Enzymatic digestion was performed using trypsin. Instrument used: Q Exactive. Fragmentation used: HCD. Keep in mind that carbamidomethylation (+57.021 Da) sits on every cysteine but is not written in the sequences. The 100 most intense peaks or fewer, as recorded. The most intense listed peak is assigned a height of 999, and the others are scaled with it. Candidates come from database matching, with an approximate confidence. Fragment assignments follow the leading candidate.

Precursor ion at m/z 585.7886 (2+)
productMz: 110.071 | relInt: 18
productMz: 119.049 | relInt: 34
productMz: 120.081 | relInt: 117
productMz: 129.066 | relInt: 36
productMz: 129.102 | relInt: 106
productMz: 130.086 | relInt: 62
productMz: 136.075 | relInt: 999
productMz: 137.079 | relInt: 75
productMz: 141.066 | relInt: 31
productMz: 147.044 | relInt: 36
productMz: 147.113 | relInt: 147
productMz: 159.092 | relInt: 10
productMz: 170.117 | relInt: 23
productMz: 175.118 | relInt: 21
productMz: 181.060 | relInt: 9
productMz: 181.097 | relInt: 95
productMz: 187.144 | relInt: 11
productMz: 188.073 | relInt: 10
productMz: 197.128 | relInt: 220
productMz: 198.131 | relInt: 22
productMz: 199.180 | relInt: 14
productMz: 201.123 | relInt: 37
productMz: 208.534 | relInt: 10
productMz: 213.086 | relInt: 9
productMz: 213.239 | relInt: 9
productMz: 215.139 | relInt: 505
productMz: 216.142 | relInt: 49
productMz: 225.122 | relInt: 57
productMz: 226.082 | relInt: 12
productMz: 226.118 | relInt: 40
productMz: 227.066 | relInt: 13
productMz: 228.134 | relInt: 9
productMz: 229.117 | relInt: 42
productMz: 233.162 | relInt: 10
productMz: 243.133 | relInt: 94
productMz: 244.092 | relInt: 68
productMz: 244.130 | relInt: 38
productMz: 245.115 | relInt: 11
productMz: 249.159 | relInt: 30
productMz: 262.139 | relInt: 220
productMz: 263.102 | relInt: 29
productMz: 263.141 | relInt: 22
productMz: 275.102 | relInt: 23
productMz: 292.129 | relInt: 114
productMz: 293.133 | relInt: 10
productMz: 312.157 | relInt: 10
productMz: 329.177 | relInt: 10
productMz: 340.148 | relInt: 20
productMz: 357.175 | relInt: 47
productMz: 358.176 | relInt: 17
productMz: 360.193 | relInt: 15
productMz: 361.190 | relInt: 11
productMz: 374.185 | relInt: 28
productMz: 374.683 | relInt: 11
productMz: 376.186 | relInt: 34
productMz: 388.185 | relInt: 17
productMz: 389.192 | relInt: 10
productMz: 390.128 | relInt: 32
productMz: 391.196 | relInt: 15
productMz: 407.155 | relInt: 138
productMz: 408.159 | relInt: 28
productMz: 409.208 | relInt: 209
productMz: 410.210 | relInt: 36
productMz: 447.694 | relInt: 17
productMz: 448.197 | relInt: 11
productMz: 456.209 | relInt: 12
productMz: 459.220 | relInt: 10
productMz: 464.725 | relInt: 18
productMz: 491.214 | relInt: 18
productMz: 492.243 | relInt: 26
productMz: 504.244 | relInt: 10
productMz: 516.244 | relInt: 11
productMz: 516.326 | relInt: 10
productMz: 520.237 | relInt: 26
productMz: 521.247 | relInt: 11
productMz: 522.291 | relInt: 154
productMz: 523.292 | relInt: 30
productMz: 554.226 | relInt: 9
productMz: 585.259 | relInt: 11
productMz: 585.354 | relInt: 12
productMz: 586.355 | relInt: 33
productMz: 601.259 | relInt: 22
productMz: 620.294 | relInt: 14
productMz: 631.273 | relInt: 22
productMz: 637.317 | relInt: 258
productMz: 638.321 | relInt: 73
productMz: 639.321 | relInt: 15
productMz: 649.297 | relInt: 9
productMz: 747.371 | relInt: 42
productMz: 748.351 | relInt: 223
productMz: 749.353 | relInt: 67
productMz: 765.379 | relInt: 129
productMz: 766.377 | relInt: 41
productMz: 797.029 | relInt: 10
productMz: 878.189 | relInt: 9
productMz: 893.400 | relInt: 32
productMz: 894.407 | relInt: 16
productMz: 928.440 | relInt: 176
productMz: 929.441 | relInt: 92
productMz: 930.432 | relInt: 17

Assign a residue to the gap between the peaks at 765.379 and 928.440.
The step is 163.061; tyrosine (Y) has residue mass 163.063 and matches it.

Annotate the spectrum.
y1 +K: 147.113
y2 +D: 262.139
y3 +F: 409.208
y4 +L: 522.291
y5 +D: 637.317
y6 +Q: 765.379
y7 +Y: 928.440
y7^2+: 464.725
b2 +EL: 243.133
y1-18: 129.102
y1-17: 130.086
y2-18: 244.130
y2-17: 245.115
y3-18: 391.196
y5-17: 620.294
y6-18: 747.371
y6-17: 748.351
y6-18^2+: 374.185
y7-17^2+: 456.209
b2-18: 225.122
b3-18: 388.185
b4-18: 516.244
b5-18: 631.273
a2: 215.139
int. DL-28: 201.123
int. DL: 229.117
int. QD: 244.092
int. FD: 263.102
int. YQ: 292.129
int. QDL: 357.175
int. DLF: 376.186
int. YQD: 407.155
int. DLFD: 491.214
int. QDLF: 504.244
int. LYQD: 520.237
immonium F: 120.081
immonium Y: 136.075
immonium Y 13C: 137.079
a2 13C: 216.142
y2 13C: 263.141
int. YQ 13C: 293.133
int. QDL 13C: 358.176
y6-18^2+ 13C: 374.683
int. YQD 13C: 408.159
y3 13C: 410.210
y4 13C: 523.292
y5 13C: 638.321
y5 13C2: 639.321
y6-17 13C: 749.353
y6 13C: 766.377
y7 13C: 929.441

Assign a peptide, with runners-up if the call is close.
ELYQDLFDK
Chance of being right: 99%
Competing matches: none

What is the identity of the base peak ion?
Ion immonium Y is the peak at m/z 136.075: the immonium ion of tyrosine.

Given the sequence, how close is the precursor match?
The m/z should be 585.7875 in theory, so the error is +1.9 ppm.

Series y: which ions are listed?
y1, y2, y3, y4, y5, y6 and y7.

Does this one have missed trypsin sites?
None.